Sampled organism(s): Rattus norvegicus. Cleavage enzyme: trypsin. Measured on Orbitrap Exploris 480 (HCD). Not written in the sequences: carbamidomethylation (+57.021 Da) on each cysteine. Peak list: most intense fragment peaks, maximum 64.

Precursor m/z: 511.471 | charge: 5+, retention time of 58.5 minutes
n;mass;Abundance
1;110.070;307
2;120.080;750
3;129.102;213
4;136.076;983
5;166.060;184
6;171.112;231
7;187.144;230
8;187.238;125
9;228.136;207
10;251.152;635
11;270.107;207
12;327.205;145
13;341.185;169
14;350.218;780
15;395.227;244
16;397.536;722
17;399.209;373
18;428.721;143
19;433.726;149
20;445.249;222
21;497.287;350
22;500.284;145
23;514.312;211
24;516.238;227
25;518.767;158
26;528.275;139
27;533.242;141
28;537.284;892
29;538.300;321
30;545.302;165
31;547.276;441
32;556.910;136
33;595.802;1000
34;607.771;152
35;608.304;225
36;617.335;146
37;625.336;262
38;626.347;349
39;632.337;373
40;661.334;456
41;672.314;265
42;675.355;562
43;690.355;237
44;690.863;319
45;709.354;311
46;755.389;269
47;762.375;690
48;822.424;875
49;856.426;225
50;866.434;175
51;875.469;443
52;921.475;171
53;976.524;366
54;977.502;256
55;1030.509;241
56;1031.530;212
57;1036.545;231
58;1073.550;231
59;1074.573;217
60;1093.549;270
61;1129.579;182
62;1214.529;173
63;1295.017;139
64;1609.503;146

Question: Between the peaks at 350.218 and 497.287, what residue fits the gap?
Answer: The interval measures 147.069 and matches phenylalanine (F), residue mass 147.068.

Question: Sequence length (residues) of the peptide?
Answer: The peptide is 22 residues long.

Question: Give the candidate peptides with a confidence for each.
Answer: IHVFQFARPPGETPTLTHETFK (0.99)

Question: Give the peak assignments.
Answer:
110.07 Imm-H
120.08 Imm-F
129.10 y1-H2O
251.15 b2
350.22 b3
395.23 y3
497.29 b4
500.28 b8²⁺
528.28 y9-H2O²⁺
537.28 y9²⁺
617.34 b11-NH3²⁺
625.34 b5
661.33 y5
672.31 y12-NH3²⁺
690.36 b12²⁺
690.86 b12²⁺+i
755.39 b6-NH3
762.38 y6
875.47 y7
976.52 y8
1073.55 y9
1093.55 y19-H2O²⁺

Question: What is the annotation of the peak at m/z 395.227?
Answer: m/z 395.227: y3, the last 3 residues (TFK), charge 1+.